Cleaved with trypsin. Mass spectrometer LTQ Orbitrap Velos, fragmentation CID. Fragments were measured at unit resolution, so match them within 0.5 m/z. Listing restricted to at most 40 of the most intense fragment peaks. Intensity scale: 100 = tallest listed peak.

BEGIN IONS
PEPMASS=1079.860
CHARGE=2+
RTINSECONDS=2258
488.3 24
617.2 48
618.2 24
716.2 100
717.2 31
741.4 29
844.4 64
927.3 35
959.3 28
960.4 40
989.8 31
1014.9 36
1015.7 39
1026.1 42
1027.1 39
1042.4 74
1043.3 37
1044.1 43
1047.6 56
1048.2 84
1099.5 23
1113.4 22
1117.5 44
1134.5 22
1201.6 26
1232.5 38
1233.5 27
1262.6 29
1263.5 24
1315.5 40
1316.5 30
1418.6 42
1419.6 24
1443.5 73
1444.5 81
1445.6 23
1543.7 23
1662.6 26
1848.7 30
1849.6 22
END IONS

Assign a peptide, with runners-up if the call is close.
DY(ph)EEVGADSADGEDEGEEY, probability 0.99

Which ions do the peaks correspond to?
- 488.3: b3
- 617.2: b4
- 618.2: b4 isotope
- 716.2: b5
- 717.2: b5 isotope
- 741.4: y6
- 844.4: b7
- 927.3: y8
- 959.3: b8
- 1042.4: y9
- 1043.3: y9 isotope
- 1099.5: b10-H2O
- 1113.4: y10
- 1117.5: b10
- 1232.5: b11
- 1233.5: b11 isotope
- 1315.5: y12
- 1316.5: y12 isotope
- 1418.6: b13
- 1419.6: b13 isotope
- 1443.5: y14
- 1444.5: y14 isotope
- 1662.6: b15
- 1848.7: b17
- 1849.6: b17 isotope

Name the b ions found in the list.
b3, b4, b5, b7, b8, b10, b11, b13, b15 and b17.

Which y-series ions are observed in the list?
y6, y8, y9, y10, y12 and y14.